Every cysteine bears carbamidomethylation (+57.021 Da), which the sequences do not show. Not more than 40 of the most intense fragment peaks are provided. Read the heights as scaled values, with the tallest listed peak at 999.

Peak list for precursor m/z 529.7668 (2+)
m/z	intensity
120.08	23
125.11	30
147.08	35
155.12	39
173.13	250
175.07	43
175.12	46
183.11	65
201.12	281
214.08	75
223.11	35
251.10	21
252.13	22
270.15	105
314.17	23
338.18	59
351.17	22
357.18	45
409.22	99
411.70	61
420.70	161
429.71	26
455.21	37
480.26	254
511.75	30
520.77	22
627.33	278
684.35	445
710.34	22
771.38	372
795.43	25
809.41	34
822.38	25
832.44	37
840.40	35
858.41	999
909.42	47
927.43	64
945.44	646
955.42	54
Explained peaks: 175.12: y1 +R, 338.18: y2 +Y, 409.22: y3 +A, 480.26: y4 +A, 627.33: y5 +F, 314.17: y5++, 684.35: y6 +G, 771.38: y7 +S, 858.41: y8 +S, 429.71: y8++, 945.44: y9 +S, 201.12: b2 +LS, 840.40: y8-H2O, 420.70: y8-H2O++, 927.43: y9-H2O, 183.11: b2-H2O, 270.15: b3-H2O, 357.18: b4-H2O, 173.13: a2, 520.77: p-H2O++, 147.08: internal-SS-CO, 175.07: internal-SS, 120.08: Imm-F
Best match: LSSSGFAAYR (0.99)
Mods: none; Theoretical neutral mass: 1057.5193 Da; Explained intensity: 88%; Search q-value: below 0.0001; From protein: Putative diguanylate cyclase YfiN (yfiN, A0A0D8FU95); Protein positions: 297-306; Organism: Ferrimicrobium acidiphilum; Observed mass: 1057.519 Da; Order taken from the database: none

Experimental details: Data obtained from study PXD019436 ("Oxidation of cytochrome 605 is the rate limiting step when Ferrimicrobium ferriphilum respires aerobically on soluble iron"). Taxon: Ferrimicrobium acidiphilum DSM 19497. Digestion was done with trypsin. For these measurements the instrument was Orbitrap Fusion and fragmentation was done by HCD.